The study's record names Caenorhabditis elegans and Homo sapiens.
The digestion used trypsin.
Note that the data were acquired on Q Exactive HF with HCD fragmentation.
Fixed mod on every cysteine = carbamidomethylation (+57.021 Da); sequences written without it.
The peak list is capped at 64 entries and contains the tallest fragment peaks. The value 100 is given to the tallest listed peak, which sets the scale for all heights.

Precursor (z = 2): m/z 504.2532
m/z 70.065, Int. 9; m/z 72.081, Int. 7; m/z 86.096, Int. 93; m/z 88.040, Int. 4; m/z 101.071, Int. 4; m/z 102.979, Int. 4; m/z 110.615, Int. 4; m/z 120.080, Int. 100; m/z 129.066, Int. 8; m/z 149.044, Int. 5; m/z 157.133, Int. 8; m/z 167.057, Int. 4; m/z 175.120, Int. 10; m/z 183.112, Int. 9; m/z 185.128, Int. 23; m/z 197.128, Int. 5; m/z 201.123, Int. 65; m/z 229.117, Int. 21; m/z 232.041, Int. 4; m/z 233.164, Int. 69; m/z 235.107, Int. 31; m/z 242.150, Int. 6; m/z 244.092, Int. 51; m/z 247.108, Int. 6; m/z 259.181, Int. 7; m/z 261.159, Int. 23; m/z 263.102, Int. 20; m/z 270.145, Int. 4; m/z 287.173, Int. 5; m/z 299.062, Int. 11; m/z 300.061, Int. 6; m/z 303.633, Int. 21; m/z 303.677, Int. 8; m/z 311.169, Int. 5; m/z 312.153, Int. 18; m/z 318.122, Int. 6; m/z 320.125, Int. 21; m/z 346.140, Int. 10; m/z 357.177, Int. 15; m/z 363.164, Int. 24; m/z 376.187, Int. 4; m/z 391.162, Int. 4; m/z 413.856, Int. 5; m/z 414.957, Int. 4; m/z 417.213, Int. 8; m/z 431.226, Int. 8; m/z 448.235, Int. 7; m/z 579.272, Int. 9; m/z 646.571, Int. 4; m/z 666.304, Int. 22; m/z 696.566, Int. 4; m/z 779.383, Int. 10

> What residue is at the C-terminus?
Residue: arginine (R).

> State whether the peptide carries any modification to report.
No.

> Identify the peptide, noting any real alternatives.
1) DLLSMLCR (prob. 0.98)

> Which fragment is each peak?
86.096 imm(L/I), 88.040 a1, 175.120 y1, 201.123 a2, 229.117 b2, 318.122 y2-NH3, 448.235 y3, 579.272 y4, 666.304 y5, 779.383 y6

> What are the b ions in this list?
b2.

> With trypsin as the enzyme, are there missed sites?
No missed sites.

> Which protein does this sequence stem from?
Syntabulin (SYBU, Q9NX95, Homo sapiens), residues 203 to 210.

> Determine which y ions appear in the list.
y1, y3, y4, y5 and y6.